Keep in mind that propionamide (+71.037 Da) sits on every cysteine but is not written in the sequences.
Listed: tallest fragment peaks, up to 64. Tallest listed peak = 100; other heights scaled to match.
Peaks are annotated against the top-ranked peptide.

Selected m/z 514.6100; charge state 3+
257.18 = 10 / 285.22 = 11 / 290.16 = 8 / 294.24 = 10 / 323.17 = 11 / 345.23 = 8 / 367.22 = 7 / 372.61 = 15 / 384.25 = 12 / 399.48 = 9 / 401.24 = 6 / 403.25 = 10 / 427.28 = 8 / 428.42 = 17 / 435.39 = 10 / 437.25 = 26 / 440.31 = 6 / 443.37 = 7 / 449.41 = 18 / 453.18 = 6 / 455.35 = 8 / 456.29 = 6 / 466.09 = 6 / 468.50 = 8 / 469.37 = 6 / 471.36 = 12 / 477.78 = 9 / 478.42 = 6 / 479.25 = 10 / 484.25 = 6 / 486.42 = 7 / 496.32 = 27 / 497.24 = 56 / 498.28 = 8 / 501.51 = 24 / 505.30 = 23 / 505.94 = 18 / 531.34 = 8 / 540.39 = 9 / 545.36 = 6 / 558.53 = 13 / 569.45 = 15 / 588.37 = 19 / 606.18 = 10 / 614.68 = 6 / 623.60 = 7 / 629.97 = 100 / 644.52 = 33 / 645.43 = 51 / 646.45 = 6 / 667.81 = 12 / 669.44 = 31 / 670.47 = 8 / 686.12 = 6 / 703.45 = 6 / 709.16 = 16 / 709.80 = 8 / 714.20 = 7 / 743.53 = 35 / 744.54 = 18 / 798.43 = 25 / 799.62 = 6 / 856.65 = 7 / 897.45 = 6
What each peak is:
290.16,y2
403.25,y3
427.28,b4
428.42,y8-18^2
437.25,y8^2
440.31,b8-18^2
449.41,b8^2
477.78,b9^2
497.24,b10-18^2
531.34,y4
540.39,b5
558.53,y10^2
588.37,y5
645.43,y6
646.45,y6+i
669.44,b6
670.47,b6+i
798.43,b7
799.62,b7+i
897.45,b8
Best hit: VDVILEEVGGQLDR (confident)
Mods: none
Formula: C66H112N18O24
Calculated monoisotopic mass: 1540.8097 Da
Error: -1.0 ppm
Intensity explained: 37%
Bonds covered: 9 of 13
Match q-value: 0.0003
Observed mass: 1540.808 Da
Residues the ladder does not order: V1-I4, D13-R14

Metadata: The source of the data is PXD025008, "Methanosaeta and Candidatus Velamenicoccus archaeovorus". Protein cleavage by trypsin. Mass spectrometer: LTQ Orbitrap Velos. Fragmentation method: CID. Fragment tolerance: 0.5 m/z.